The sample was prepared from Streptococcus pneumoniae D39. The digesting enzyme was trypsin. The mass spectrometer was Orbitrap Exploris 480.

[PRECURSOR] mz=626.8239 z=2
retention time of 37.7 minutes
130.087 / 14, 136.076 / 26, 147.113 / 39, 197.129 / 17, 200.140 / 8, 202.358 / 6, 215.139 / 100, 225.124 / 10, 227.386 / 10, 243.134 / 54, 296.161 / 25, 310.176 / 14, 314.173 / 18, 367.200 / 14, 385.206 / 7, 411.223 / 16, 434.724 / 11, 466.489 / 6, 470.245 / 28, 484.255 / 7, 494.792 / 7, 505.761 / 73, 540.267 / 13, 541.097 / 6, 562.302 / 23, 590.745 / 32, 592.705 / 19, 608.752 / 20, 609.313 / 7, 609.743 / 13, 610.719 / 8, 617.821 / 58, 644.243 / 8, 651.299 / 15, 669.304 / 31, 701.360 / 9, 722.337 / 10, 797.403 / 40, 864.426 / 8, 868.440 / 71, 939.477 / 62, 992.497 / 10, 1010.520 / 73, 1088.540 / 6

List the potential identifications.
1. ELAAAKEETYK, near certain, 99%

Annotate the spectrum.
130.087 y1-NH3, 136.076 imm. Y, 147.113 y1, 200.140 int(AK), 215.139 a2, 225.124 b2-H2O, 243.134 b2, 296.161 b3-H2O, 310.176 y2, 314.173 b3, 367.200 b4-H2O, 385.206 b4, 411.223 y3, 434.724 y7²⁺, 470.245 y8²⁺, 505.761 y9²⁺, 540.267 y4, 562.302 y10²⁺, 617.821 precursor-H2O²⁺, 651.299 y5-H2O, 669.304 y5, 797.403 y6, 868.440 y7, 939.477 y8, 992.497 y9-H2O, 1010.520 y9